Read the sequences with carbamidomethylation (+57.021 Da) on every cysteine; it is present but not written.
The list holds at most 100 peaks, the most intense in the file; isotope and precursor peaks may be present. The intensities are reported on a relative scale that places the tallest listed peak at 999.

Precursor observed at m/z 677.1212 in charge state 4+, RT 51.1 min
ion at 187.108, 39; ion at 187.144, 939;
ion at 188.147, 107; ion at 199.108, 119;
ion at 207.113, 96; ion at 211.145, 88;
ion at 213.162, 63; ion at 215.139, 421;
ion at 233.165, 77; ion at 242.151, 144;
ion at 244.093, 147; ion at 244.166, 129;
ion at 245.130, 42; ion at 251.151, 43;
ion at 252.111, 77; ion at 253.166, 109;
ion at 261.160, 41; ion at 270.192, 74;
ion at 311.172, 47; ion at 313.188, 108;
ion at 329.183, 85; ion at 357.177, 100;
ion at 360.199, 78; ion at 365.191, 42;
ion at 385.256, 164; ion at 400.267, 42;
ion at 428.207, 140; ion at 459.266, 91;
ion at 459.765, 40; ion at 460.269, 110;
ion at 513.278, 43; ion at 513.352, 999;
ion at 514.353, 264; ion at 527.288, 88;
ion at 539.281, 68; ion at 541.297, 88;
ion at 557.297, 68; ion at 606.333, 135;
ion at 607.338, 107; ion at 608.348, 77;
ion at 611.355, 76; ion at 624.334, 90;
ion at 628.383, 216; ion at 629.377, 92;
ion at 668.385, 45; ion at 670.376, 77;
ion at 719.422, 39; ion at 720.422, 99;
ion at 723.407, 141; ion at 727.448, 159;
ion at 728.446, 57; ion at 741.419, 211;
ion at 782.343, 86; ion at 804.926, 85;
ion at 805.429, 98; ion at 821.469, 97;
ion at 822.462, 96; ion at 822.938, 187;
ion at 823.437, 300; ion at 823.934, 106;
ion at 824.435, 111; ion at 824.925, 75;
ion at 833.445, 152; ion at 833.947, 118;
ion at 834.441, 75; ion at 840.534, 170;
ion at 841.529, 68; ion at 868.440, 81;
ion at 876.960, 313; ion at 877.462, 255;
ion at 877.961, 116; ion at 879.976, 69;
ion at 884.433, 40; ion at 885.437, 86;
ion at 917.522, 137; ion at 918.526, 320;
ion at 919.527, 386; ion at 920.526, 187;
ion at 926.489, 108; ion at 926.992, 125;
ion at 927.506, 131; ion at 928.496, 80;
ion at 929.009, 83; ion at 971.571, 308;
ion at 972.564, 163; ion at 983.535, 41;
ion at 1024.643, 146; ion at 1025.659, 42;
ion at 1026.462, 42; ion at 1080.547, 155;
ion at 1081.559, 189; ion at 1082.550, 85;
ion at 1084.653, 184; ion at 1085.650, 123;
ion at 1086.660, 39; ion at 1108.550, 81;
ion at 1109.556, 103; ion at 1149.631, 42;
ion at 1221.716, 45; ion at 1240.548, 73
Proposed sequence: TLVDAGLAIVSGGTDNHLMLVDLRPK [very high, 99%]
Modifications: none
Molecular formula: C118H201N33O37S
Theoretical neutral mass: 2704.4582 Da
Error: -0.9 ppm
Matched intensity: 55%
Cleavages seen: 18 of 25
Neutral mass: 2704.456 Da
Cleavage: one end was not made by the enzyme
Residues whose order the peaks leave open: T1-L2, V3-G6, G13-D15, P25-K26
What each peak is:
513.352 y4
187.144 a2
215.139 b2
876.960 y16(2+)
971.571 y8
514.353 y4 13C
877.462 y16(2+) 13C
628.383 y5
741.419 b8
1084.653 y9
840.534 y7
727.448 y6
833.445 y15(2+)
244.093 int DAG
242.151 int AGL
723.407 b8-H2O
244.166 y2
926.992 y17(2+) 13C
1085.650 y9 13C
833.947 y15(2+) 13C
877.961 y16(2+) 13C2
926.489 y17(2+)
313.188 int AGLA
188.147 a2 13C
357.177 int DAGL
805.429 y14(2+) 13C
804.926 y14(2+)
868.440 y16-NH3(2+)
670.376 b7
252.111 int NH
611.355 y10(2+)
824.925 y15-NH3(2+)
270.192 int LR
557.297 b6
539.281 b6-H2O
213.162 int LV
728.446 y6 13C
1221.716 y10
668.385 y11(2+)
251.151 int HL
400.267 y3
245.130 int LM
365.191 int NHL
1086.660 y9 13C2
187.108 int VS

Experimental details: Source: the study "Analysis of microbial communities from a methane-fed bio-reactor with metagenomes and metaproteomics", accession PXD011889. Protease for the digest: trypsin. Spectra were acquired by HCD fragmentation; the instrument was Q Exactive Plus.